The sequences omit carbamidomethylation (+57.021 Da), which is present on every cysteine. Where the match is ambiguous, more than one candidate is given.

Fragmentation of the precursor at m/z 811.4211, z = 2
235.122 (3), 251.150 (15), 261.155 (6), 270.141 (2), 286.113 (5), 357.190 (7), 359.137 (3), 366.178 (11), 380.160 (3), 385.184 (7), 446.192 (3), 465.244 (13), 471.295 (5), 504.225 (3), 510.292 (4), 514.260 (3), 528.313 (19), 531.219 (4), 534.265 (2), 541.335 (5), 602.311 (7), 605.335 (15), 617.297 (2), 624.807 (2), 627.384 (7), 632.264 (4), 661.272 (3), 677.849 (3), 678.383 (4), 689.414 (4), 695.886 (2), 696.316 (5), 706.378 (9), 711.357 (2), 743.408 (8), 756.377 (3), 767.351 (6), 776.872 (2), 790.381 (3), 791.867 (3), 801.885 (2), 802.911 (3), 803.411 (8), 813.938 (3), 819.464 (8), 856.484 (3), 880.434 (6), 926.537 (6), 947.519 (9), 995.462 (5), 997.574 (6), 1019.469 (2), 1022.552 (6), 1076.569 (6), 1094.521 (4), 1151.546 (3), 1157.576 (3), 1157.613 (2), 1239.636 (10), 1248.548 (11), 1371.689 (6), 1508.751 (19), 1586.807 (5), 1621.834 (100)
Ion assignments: y2 +NK = 261.155, y4 +PI = 471.295, y5 +G = 528.313, y6 +V = 627.384, y9 +AID = 926.537, y10 +A = 997.574, y11 +C = 1157.613, y13 +DV = 1371.689, y14 +H = 1508.751, b2 +IH = 251.150, b3 +D = 366.178, b4 +V = 465.244, b6 +CA = 696.316, b7 +A = 767.351, b8 +I = 880.434, b9 +D = 995.462, b10 +V = 1094.521, b11 +G = 1151.546, b12 2+ +P = 624.807, y12-NH3 = 1239.636, y13-NH3 2+ = 677.849, precursor-NH3 2+ = 802.911, precursor = 1621.834
Possible sequences:
- IHDVCAAIDVGPINK, 99%
Modified residues: only the fixed ones; Molecular formula: C70H116N20O22S; Error: -1.1 ppm; Intensity explained: 58%; Backbone bonds with an ion: 13 of 14; Organism: Caulobacter vibrioides; Measured neutral mass: 1620.828 Da; Order not shown by the fragments: N14-K15

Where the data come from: The sample was taken from Caulobacter vibrioides NA1000. enzyme=trypsin. Spectrometer: timsTOF Pro.